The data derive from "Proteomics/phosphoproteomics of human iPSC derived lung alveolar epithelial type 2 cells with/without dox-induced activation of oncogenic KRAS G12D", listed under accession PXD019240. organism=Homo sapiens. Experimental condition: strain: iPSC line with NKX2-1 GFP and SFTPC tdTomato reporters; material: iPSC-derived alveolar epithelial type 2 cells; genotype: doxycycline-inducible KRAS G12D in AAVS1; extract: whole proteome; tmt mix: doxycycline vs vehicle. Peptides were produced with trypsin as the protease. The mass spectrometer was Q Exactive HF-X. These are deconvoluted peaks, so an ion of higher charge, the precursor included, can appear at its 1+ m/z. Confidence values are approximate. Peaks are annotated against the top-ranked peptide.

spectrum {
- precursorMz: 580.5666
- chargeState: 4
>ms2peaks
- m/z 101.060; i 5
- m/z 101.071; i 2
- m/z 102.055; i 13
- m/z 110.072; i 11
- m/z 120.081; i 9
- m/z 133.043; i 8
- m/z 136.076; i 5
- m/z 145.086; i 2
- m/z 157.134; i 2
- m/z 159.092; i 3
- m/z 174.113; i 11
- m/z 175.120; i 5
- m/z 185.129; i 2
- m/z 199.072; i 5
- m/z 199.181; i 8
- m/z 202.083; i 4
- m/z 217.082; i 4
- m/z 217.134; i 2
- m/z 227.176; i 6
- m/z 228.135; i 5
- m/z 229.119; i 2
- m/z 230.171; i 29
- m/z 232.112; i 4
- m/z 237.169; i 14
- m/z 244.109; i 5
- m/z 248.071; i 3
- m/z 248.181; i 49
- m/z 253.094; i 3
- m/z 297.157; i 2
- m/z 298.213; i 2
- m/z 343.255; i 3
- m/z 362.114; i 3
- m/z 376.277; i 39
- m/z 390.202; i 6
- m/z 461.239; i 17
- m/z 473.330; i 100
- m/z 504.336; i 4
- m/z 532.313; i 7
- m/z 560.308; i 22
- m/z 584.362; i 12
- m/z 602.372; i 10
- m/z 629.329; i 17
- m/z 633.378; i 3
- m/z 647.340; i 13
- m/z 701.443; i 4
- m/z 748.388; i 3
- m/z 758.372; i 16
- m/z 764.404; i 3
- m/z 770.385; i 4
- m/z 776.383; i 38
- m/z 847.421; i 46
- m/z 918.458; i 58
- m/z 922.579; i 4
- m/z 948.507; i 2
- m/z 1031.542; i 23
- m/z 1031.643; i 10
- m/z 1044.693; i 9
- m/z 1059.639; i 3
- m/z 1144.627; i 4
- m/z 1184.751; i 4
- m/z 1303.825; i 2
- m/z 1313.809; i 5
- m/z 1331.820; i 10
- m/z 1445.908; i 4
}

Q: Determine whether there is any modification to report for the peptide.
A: Yes. Present: a TMT 6/10/11-plex tag on the N-terminus, carbamidomethylation on C1, carbamidomethylation on C13 and a TMT 6/10/11-plex tag on K17.

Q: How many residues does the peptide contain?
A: The peptide has 17 residues.

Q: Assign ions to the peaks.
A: 376.277 (y1 +K(+229.16)) | 473.330 (y2 +P) | 237.169 (y2 2+) | 602.372 (y3 +E) | 701.443 (y4 +V) | 948.507 (y6 +SC(+57.02)) | 390.202 (b1 +(+229.16)-C(+57.02)) | 461.239 (b2 +A) | 560.308 (b3 +V) | 647.340 (b4 +S) | 776.383 (b5 +E) | 847.421 (b6 +A) | 918.458 (b7 +A) | 1031.542 (b8 +I) | 1144.627 (b9 +I) | 584.362 (y3-H2O) | 629.329 (b4-H2O) | 758.372 (b5-H2O) | 532.313 (a3) | 748.388 (a5) | 157.134 (internal AI-CO) | 185.129 (internal AI) | 199.072 (internal SE-H2O) | 199.181 (internal II-CO) | 202.083 (internal NS) | 217.082 (internal SE) | 227.176 (internal II) | 228.135 (internal LN) | 229.119 (internal VE) | 248.071 (internal SC(+57.02)) | 298.213 (internal AII) | 362.114 (internal NSC(+57.02)) | 102.055 (imm. E) | 133.043 (imm. C(cam)) | 230.171 (tag ion)

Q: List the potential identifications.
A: (+229.16)-C(+57.02)AVSEAAIILNSC(+57.02)VEPK(+229.16)
Estimated probability: 99%

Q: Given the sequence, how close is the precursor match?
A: The deviation from the calculated m/z of 580.5668 is -0.3 ppm.

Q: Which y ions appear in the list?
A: y1, y2, y3, y4 and y6.